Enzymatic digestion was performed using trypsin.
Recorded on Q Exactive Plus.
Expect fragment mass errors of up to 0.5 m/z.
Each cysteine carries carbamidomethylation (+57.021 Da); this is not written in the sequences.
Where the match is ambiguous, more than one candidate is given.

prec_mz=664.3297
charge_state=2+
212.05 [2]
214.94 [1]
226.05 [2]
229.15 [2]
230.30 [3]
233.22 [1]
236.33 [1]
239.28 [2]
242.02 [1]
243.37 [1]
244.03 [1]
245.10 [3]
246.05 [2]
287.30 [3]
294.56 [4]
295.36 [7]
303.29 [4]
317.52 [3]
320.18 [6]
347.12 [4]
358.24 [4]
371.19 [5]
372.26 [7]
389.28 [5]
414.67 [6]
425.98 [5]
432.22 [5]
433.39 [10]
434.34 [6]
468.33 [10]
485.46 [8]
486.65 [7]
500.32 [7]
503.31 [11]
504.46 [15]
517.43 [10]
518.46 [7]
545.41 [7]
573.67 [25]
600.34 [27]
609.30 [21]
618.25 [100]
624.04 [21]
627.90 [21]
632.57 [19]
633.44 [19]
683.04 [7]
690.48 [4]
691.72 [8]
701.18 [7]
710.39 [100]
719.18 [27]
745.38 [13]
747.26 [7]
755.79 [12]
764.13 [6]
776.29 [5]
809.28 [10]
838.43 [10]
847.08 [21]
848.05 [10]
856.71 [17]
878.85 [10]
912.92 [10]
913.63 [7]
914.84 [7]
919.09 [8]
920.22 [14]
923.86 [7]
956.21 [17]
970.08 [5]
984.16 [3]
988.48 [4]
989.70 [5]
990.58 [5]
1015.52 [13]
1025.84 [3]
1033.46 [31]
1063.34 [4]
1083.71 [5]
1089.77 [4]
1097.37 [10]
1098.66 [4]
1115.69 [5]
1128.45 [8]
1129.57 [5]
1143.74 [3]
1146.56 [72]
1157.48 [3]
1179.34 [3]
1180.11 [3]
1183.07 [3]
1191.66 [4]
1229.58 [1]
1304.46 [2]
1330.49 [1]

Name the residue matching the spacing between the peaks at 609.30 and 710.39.
The step is 101.09; threonine (T) has residue mass 101.05 and matches it.

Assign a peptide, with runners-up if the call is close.
  ADGQFVTGGSILY (confidence 99%)

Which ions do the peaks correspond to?
226.05 [b3-H2O]; 244.03 [b3]; 372.26 [b4]; 600.34 [b6-H2O]; 609.30 [y6]; 618.25 [b6]; 710.39 [y7]; 719.18 [b7]; 776.29 [b8]; 809.28 [y8]; 1015.52 [b11-H2O]; 1033.46 [b11]; 1128.45 [b12-H2O]; 1146.56 [b12]

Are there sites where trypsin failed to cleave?
Missed sites: 0.